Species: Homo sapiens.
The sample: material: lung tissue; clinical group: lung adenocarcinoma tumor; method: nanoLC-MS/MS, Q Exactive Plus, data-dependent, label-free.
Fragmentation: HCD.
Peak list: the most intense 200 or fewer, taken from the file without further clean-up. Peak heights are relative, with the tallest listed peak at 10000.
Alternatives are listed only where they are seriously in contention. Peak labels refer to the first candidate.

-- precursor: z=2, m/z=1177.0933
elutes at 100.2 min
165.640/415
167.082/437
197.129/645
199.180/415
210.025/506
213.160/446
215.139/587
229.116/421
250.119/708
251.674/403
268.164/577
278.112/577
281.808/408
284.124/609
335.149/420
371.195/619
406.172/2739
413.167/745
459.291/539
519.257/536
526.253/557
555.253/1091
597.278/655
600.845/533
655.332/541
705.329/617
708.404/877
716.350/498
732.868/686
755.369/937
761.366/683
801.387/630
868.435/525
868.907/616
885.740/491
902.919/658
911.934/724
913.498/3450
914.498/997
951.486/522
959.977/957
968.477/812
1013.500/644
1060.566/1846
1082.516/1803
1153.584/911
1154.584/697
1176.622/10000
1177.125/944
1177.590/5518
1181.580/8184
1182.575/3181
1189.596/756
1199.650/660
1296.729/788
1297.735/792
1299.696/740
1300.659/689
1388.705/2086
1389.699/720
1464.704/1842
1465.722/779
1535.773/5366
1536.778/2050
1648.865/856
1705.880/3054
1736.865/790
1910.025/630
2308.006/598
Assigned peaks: 250.119 = a2; 278.112 = b2; 371.195 = QLE internal; 406.172 = b3; 459.291 = y4; 519.257 = b4; 705.329 = b6; 801.387 = b7-NH3; 913.498 = y8; 914.498 = y8+i; 1060.566 = y9; 1189.596 = y10; 1388.705 = y12; 1389.699 = y12+i; 1535.773 = y13; 1536.778 = y13+i; 1648.865 = y14; 1705.880 = y15
First choice: NYQLEGIFAQEFPDLENVVK, 90%
Mods: none
Elemental formula: C108H161N25O34
Matched intensity: 32%
Bonds covered: 11 of 19
Source protein: Deoxyribonuclease-2-alpha (DNASE2, O00115)
Organism: Homo sapiens
Measured neutral mass: 2352.172 Da
Stretches of unproven order: N1-Y2, A9-Q10, P13-E16, N17-K20